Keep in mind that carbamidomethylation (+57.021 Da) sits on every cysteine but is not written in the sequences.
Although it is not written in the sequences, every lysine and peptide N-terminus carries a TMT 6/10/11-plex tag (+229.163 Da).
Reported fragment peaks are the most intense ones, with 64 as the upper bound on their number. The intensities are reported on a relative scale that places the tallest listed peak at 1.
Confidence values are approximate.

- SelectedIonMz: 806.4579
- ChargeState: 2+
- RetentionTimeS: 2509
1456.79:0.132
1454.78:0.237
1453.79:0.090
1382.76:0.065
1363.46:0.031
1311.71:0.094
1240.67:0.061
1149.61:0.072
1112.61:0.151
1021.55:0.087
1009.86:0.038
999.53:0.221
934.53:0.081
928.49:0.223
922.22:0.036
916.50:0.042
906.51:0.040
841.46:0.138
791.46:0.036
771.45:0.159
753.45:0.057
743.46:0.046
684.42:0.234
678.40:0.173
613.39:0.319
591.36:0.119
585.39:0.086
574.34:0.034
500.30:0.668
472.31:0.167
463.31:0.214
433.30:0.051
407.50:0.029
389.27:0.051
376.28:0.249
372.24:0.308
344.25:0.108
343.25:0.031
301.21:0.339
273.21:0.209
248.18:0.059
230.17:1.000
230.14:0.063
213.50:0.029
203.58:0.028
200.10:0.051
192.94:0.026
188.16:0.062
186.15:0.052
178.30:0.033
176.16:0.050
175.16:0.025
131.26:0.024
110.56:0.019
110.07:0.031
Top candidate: AAQLASYSQSK
Certainty: 0.99
Share of listed intensity explained: 79%; Backbone bonds with an ion: 10 of 10; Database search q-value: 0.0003; Termini: one end was not made by the enzyme; Order not shown by the fragments: none
Labelled peaks: AQ internal (200.10), intact tag (230.17), a1 (273.21), b1 (301.21), a2 (344.25), b2 (372.24), y1 (376.28), y2 (463.31), a3 (472.31), b3 (500.30), y3-NH3 (574.34), a4 (585.39), y3 (591.36), b4 (613.39), y4 (678.40), b5 (684.42), a6 (743.46), b6 (771.45), y5 (841.46), b7-H2O (916.50), y6 (928.49), y7 (999.53), b8 (1021.55), y8 (1112.61), b9 (1149.61), y9 (1240.67), y10 (1311.71)

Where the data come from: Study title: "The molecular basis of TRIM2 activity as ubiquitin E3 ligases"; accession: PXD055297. Species listed for the study: Homo sapiens and Mus musculus. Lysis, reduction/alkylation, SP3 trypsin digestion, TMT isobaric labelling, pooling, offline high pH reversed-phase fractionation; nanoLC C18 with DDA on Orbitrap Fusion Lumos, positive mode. Sample conditions: method: TMT isobaric labelling, high pH reversed-phase fractionation, nanoLC-MS/MS DDA; fraction: fraction 3. The peptides come from proteins digested with trypsin. Note that fragmentation was by HCD.